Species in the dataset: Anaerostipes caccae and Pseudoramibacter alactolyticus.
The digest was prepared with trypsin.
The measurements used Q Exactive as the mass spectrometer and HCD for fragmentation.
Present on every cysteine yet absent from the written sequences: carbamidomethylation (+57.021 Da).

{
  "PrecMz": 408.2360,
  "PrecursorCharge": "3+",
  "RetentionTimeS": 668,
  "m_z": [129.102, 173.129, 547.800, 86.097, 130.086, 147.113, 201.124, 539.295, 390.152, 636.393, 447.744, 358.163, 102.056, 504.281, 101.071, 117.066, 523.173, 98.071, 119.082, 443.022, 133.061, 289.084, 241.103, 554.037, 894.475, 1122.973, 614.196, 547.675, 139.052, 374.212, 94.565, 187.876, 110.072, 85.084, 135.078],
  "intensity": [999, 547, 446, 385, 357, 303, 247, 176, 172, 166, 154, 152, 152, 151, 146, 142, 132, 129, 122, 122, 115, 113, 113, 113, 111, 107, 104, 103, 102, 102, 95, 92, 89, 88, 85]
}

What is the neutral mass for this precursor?
1221.686 Da, the result of (m/z minus 1.00728) times 3.

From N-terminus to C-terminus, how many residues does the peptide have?
Residues: 10.

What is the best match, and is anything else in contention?
KSLEEHRPVK
Probability correct: 99%

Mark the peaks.
ion	m/z
imm L/I	86.097
imm E	102.056
imm H	110.072
y1-H2O	129.102
y1-NH3	130.086
y1	147.113
y6-H2O^2+	374.212
y7^2+	447.744
y8^2+	504.281
y9-NH3^2+	539.295
y9^2+	547.800
y5	636.393
y7	894.475

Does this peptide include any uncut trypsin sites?
Uncut after K1; total 1.